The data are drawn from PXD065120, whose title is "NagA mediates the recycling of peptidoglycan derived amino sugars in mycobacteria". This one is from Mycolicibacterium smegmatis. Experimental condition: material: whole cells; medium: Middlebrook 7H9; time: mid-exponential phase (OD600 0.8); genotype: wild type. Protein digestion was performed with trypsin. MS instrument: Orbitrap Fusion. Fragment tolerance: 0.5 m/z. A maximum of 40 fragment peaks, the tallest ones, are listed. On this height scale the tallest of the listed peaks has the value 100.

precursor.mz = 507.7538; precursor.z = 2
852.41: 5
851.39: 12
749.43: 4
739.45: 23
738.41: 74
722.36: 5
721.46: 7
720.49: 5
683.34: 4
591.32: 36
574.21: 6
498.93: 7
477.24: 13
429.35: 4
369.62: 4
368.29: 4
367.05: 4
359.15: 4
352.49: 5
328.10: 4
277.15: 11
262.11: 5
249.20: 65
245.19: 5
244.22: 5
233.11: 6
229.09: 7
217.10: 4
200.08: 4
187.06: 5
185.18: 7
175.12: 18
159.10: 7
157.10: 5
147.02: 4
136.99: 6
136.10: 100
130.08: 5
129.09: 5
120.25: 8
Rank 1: YLFNNTSR (confidence 99%)
Modifications: none; Calculated mass: 1013.4930 Da; Matched intensity: 57%; Cleavages seen: 6 of 7; Measured neutral mass: 1013.493 Da
Marked peaks:
120.25: imm F
157.10: y1-H2O+
175.12: y1+
244.22: y2-H2O+
249.20: a2+
262.11: y2+
277.15: b2+
477.24: y4+
498.93: precursor-H2O++
574.21: y5-NH3+
591.32: y5+
738.41: y6+
739.45: y6+ 13C
851.39: y7+
852.41: y7+ 13C